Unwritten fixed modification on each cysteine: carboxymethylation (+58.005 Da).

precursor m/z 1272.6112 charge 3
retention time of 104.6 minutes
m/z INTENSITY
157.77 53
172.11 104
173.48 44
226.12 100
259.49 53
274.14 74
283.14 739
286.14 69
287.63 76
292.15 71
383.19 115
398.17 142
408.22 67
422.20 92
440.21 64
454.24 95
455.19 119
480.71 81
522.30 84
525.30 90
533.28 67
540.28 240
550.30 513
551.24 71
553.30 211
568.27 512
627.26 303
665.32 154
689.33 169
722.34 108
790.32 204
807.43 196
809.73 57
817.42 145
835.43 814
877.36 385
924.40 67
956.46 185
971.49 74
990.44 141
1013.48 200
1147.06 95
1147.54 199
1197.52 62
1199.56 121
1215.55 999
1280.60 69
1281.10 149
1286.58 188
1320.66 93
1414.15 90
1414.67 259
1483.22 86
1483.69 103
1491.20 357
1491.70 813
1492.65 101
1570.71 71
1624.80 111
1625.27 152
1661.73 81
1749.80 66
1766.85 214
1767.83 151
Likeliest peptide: not identified

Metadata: Sample: Homo sapiens. Conditioned medium concentrated on 3 kDa filters, protein quantified by Bradford, trypsin digestion; label-free LC-MS/MS on Ultimate 3000 HPLC with Orbitrap Fusion; Mascot search against human SwissProt. Sample details: strain: adipose-derived mesenchymal stromal cells; material: conditioned medium; treatment: none (resting); extract: proteins retained on 3 kDa filter. Protein digestion was performed with trypsin. MS/MS acquired on Orbitrap Fusion.